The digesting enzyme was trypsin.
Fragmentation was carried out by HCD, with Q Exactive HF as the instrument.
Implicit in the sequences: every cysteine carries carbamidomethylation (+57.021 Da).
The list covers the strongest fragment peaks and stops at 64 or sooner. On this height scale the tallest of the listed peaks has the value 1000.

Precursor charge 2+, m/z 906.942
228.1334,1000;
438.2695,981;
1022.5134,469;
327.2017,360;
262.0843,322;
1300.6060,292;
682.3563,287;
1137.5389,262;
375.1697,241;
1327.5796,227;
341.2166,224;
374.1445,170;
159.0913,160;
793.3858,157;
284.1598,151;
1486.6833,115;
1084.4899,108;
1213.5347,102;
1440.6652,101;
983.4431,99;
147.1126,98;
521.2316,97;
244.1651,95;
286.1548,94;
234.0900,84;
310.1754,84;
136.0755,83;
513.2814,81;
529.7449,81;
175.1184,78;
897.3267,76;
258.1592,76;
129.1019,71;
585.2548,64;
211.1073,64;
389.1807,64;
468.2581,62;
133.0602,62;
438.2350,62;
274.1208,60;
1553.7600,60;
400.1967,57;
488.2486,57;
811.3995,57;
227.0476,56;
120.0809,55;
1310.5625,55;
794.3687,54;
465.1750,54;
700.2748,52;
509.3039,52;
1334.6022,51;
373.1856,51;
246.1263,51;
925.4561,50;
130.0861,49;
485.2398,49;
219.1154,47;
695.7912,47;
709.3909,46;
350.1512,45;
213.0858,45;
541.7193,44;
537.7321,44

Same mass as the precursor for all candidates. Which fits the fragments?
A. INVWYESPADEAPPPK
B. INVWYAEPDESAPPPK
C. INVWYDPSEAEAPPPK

Option: C; peptide: INVWYDPSEAEAPPPK.

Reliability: near certain, 99%
Peak annotations:
147.1126 → y1
244.1651 → y2
341.2166 → y3
438.2695 → y4
509.3039 → y5
709.3909 → y7
925.4561 → y9
1022.5134 → y10
1137.5389 → y11
1300.6060 → y12
1486.6833 → y13
793.3858 → y14(2+)
228.1334 → b2
327.2017 → b3
513.2814 → b4
129.1019 → y1-H2O
130.0861 → y1-NH3
211.1073 → b2-NH3
310.1754 → b3-NH3
213.0858 → internal DP
258.1592 → internal VW-CO
286.1548 → internal VW
350.1512 → internal WY
400.1967 → internal NVW
465.1750 → internal WYD
585.2548 → internal PSEAEA
136.0755 → imm Y
159.0913 → imm W